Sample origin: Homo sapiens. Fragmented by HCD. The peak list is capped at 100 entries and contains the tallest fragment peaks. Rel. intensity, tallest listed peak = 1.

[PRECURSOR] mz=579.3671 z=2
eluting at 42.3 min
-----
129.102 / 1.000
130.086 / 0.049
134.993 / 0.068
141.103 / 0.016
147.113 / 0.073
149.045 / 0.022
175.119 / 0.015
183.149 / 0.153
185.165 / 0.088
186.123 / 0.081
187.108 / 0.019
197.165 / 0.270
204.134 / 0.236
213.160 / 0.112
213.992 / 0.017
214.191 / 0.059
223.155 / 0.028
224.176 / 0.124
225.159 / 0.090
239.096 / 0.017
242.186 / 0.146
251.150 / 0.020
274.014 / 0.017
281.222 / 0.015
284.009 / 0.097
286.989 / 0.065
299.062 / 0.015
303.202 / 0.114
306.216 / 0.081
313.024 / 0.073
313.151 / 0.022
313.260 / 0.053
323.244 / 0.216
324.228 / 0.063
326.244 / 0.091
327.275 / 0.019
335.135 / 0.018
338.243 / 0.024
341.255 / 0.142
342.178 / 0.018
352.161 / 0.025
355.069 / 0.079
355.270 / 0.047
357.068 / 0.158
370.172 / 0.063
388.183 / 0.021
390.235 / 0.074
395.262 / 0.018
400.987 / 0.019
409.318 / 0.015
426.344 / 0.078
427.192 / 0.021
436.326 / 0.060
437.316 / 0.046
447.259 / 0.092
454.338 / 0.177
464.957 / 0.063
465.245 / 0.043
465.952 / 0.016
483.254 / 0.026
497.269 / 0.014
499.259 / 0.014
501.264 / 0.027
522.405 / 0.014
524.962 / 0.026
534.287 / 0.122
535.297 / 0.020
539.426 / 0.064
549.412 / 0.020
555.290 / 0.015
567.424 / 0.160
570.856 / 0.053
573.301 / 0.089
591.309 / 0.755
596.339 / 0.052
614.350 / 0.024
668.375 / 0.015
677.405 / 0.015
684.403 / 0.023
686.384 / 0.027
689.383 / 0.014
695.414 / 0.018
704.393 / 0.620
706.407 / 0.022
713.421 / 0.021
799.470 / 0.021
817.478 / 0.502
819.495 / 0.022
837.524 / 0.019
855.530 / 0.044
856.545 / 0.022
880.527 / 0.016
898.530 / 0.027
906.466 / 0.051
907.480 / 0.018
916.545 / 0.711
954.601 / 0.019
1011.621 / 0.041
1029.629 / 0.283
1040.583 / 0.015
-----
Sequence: KLVLLGSGSVGK
Probability: 99%
PTMs: none | Chemical formula: C52H96N14O15 | Monoisotopic mass: 1156.7180 Da | Bonds covered: 11 of 11 | Protein: Ras-related protein Rab-17 (RAB17, Q9H0T7) | Position in protein: 21-32 | Species: Homo sapiens | Neutral mass: 1156.720 Da | Stretches of unproven order: none
Annotated peaks: 129.102: y1-H2O, 130.086: y1-NH3, 147.113: y1, 185.165: LV-CO internal, 186.123: y2-H2O, 187.108: y2-NH3, 204.134: y2, 213.160: LV internal, 214.191: a2, 224.176: b2-H2O, 225.159: b2-NH3, 242.186: b2, 303.202: y3, 313.260: a3, 323.244: b3-H2O, 324.228: b3-NH3, 326.244: LVL internal, 341.255: b3, 390.235: y4, 426.344: a4, 436.326: b4-H2O, 437.316: b4-NH3, 447.259: y5, 454.338: b4, 534.287: y6, 539.426: a5, 549.412: b5-H2O, 567.424: b5, 570.856: prec-NH3^2, 573.301: y7-H2O, 591.309: y7, 686.384: y8-H2O, 704.393: y8, 799.470: y9-H2O, 817.478: y9, 837.524: b9-H2O, 855.530: b9, 898.530: y10-H2O, 916.545: y10, 954.601: b10, 1011.621: b11, 1029.629: y11